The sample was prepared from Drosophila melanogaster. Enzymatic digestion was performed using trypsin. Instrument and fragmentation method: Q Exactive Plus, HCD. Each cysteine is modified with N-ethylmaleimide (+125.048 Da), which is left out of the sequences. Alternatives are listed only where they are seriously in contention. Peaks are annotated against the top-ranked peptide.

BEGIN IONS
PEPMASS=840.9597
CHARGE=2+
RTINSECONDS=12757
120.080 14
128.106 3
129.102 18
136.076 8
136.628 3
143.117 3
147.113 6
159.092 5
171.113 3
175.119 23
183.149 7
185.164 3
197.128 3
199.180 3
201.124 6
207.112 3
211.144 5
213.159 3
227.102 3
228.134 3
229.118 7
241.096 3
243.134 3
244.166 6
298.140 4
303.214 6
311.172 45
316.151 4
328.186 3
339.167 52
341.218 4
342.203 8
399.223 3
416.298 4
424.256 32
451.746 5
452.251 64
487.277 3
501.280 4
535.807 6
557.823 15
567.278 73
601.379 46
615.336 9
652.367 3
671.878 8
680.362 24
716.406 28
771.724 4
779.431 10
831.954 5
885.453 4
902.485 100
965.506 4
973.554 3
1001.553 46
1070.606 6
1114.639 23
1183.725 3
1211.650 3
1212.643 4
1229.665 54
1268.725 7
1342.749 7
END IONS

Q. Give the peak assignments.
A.
- y7, 902.485
- b6, 567.278
- b5, 452.251
- y10, 1229.665
- b4, 339.167
- y8, 1001.553
- y5, 601.379
- a4, 311.172
- a5, 424.256
- y6, 716.406
- b7, 680.362
- y9, 1114.639
- y1, 175.119
- y9(2+), 557.823
- b8, 779.431
- y10(2+), 615.336
- internal LID, 342.203
- y11(2+), 671.878
- internal ID, 229.118
- y11, 1342.749
- y2, 303.214
- internal ID-CO, 201.124
- Imm-W, 159.092
- y7(2+), 451.746
- precursor-H2O(2+), 831.954
- internal GGLI, 341.218
- y3, 416.298
- y7-NH3, 885.453
- y8(2+), 501.280
- y10-NH3, 1212.643
- b9, 965.506
- internal GL, 171.113
- a7, 652.367
- internal GGL, 228.134
- y10-H2O, 1211.650
- internal GL-CO, 143.117
- internal LV, 213.159
- internal GLID, 399.223
- internal LV-CO, 185.164
- internal DLV, 328.186

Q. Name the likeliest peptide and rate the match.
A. (-17.03)-QGGLIDLVWDGQLKR (0.99)